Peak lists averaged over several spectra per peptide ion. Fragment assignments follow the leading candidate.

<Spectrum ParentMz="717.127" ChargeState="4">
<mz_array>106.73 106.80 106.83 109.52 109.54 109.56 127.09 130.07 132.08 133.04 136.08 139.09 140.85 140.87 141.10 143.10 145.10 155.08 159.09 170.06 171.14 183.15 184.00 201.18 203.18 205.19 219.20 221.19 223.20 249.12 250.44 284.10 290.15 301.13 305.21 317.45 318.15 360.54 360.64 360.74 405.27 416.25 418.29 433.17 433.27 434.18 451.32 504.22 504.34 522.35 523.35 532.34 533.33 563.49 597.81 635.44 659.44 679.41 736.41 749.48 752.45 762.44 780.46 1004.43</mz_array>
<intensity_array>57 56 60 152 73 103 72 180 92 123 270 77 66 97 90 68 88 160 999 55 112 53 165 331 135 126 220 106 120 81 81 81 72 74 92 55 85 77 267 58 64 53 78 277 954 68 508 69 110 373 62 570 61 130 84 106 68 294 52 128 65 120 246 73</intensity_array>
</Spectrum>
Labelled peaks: y1 = 451.32, y2 = 522.35, y3 = 635.44, y4 = 749.48, b1 = 433.27, b2 = 532.34, b3 = 679.41, b4 = 780.46, b4-H2O = 762.44, a1 = 405.27, a2 = 504.34, a4 = 752.45, internal PG-CO = 127.09, internal PG = 155.08, internal FT = 249.12, internal WN = 301.13, internal PGY = 318.15, internal PGYD = 433.17, internal PGYDA = 504.22, C(cam) immonium = 133.04, Y immonium = 136.08, W immonium = 159.09, cleaved tag = 305.21, internal PGYD M+1 = 434.18, y2 M+1 = 523.35, b2 M+1 = 533.33
Best candidate: (+304.21)-QVFTPGYDATSC(+57.02)WLWNLAK(+304.21), probability 90%
Modifications: an iTRAQ 8-plex tag on the N-terminus, carbamidomethylation on C12 and an iTRAQ 8-plex tag on K19
Formula: C119[13C]14H197N31[15N]2O35S
Share of listed intensity explained: 61%
From protein: Lipoxygenase 2, chloroplastic (LOX2, P38418)
Position in protein: 520-538
Taxon: Arabidopsis thaliana

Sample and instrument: Biological source: Arabidopsis thaliana. Precursor fragmentation: HCD.